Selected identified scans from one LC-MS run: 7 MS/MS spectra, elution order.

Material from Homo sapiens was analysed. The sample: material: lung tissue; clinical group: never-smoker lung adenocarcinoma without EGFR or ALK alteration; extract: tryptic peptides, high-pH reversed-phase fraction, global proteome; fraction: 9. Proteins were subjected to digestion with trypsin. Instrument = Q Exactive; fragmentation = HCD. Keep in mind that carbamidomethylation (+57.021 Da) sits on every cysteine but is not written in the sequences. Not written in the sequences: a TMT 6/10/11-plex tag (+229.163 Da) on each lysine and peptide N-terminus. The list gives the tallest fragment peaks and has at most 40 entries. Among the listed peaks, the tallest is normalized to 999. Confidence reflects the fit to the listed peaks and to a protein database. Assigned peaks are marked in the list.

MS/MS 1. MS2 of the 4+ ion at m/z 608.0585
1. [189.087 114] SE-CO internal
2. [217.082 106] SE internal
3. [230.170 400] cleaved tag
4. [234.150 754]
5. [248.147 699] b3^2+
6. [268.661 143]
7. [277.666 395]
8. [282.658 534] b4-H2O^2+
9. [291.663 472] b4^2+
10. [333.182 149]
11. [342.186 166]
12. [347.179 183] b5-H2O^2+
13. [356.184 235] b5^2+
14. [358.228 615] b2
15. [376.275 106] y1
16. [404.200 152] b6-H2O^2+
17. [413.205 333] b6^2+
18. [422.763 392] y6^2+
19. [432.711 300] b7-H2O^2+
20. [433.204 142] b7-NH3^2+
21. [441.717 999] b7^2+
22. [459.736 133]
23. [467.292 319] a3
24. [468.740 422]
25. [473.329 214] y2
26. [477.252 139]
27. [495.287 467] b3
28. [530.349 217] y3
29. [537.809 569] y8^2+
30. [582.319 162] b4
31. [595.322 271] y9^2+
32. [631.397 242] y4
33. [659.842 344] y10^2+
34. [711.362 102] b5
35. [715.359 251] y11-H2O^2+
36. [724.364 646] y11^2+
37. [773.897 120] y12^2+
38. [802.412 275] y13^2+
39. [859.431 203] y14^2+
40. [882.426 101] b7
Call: AGHSENGVEEDTEGRTGPK at M+1
ID confidence: 99%

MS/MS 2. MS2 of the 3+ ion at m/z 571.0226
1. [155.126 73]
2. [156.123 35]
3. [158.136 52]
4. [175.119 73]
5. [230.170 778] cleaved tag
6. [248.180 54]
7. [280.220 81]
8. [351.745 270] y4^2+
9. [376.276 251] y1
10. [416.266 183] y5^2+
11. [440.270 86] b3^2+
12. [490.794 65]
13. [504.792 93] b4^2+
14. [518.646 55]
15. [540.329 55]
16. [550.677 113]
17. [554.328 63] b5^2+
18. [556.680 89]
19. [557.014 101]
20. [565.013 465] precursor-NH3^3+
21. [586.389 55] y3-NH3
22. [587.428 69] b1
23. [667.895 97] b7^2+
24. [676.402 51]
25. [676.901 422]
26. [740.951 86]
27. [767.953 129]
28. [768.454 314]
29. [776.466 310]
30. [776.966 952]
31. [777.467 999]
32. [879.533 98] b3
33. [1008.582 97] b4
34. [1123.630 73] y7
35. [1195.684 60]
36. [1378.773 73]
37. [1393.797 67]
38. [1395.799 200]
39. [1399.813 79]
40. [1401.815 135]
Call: KYEEVARK at M+1
ID confidence: 98%

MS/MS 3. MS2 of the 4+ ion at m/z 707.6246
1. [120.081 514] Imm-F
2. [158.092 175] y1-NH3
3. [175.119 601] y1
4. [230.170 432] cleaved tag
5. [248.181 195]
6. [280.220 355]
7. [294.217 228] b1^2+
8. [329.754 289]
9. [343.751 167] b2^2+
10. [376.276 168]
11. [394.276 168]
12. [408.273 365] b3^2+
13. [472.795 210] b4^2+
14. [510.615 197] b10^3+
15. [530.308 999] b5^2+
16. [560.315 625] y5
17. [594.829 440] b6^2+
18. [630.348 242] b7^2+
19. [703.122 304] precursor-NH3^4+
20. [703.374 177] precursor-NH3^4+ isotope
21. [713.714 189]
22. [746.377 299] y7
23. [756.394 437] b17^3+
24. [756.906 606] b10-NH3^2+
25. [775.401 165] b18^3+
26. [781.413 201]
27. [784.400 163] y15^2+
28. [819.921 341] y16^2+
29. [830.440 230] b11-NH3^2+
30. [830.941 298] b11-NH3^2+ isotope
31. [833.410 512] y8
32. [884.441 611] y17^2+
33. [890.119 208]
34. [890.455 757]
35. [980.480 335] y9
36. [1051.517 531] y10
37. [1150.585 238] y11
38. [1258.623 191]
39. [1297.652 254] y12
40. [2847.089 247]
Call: KVEEDEAGGRFVAFSGEGQSLR at M+1
ID confidence: 99%

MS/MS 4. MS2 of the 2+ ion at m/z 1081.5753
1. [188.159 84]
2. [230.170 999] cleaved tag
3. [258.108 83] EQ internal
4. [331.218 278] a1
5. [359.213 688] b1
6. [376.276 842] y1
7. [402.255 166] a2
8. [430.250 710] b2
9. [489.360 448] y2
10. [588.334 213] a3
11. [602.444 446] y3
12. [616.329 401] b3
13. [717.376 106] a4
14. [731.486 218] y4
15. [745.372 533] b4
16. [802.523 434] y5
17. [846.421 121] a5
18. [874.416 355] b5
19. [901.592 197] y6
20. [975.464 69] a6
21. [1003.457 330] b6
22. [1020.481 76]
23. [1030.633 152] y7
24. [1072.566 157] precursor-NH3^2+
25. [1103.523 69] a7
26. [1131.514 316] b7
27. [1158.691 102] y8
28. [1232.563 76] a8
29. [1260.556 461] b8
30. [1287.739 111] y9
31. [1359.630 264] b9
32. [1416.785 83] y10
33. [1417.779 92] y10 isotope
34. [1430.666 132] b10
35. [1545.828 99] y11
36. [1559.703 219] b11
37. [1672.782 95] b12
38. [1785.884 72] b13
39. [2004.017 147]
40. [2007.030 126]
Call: EAWEEEQEVAELLK at M+1
ID confidence: 99%

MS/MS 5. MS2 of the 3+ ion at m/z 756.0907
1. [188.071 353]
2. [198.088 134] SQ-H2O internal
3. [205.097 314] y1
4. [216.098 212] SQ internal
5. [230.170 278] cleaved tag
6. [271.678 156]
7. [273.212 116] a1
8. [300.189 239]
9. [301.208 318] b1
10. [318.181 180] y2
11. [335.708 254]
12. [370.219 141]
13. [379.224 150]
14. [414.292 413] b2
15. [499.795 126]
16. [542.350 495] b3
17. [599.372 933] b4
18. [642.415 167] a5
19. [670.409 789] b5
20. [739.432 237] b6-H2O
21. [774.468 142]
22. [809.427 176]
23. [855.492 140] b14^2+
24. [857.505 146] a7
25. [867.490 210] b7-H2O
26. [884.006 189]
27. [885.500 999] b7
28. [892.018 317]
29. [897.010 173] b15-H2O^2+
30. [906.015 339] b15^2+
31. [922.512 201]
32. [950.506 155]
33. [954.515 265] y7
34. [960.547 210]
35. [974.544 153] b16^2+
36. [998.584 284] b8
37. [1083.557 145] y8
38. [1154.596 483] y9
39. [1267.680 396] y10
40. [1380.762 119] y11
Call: ALQGASQIIAEIRETHLW at M+1
ID confidence: 99%

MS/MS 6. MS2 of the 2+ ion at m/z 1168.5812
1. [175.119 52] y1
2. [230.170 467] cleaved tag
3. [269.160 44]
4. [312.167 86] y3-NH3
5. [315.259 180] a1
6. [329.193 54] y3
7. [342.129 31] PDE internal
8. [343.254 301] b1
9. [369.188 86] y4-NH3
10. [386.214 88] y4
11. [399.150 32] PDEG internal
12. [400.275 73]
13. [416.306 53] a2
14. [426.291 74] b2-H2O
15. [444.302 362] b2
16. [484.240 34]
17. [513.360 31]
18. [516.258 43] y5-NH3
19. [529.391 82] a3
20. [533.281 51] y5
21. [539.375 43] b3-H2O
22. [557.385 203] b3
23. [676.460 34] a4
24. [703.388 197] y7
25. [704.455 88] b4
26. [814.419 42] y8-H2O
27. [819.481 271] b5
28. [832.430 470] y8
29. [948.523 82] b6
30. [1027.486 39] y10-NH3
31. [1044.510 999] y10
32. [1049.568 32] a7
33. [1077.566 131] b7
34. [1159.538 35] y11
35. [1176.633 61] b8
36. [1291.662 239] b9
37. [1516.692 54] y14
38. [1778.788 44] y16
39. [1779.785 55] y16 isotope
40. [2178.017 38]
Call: LTIFDEEVDPDEGLFGPGR at M+1
ID confidence: 90%

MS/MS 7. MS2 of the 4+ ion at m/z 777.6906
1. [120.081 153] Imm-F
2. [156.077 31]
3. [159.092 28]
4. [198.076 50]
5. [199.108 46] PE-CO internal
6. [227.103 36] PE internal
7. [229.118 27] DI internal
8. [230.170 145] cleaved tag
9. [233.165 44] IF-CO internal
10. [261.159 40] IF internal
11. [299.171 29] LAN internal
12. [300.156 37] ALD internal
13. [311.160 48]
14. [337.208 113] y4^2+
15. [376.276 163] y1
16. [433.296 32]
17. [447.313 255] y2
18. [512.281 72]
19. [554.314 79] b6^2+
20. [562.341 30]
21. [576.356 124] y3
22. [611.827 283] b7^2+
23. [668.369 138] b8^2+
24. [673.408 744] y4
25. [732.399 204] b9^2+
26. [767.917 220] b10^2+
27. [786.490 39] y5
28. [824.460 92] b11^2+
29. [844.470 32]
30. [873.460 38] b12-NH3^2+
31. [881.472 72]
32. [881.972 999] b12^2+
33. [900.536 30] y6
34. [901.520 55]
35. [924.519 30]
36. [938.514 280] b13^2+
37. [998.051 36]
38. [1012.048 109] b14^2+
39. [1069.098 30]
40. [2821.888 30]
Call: NFSGKDDIQALDIFLANLPEAK at M+1
ID confidence: 98%